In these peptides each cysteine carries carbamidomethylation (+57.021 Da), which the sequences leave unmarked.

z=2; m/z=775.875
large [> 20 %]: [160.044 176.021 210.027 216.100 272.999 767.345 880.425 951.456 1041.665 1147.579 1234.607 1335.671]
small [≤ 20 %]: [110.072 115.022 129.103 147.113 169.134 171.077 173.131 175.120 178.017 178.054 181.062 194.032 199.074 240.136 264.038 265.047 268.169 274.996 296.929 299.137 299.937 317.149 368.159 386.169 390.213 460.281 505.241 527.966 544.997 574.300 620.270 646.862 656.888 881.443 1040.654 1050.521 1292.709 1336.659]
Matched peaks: {"y1 +R": 175.120, "y3 +QS": 390.213, "y4 +D": 505.241, "y5 +D": 620.270, "y6 +F": 767.345, "y7 +L": 880.425, "y8 +A": 951.456, "y9 +V": 1050.521, "y10 +P": 1147.579, "y10 2+": 574.300, "y11 +S": 1234.607, "y12 +T": 1335.671, "b2 +SQ": 216.100, "b3 +T": 317.149, "b2-NH3": 199.074, "b3-H2O": 299.137, "b4-H2O": 386.169, "internal PVA": 268.169}
Peptide call: SQTSPVALFDDQSR (almost certain)
Chemical formula: C65H103N19O25; Calculated mass: 1549.7372 Da; Bonds covered: 11 of 13; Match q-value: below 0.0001; Precursor neutral mass: 1549.735 Da; Residues whose order the peaks leave open: S1-Q2, Q12-S13

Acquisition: Proteins were digested with trypsin. Run on Q Exactive.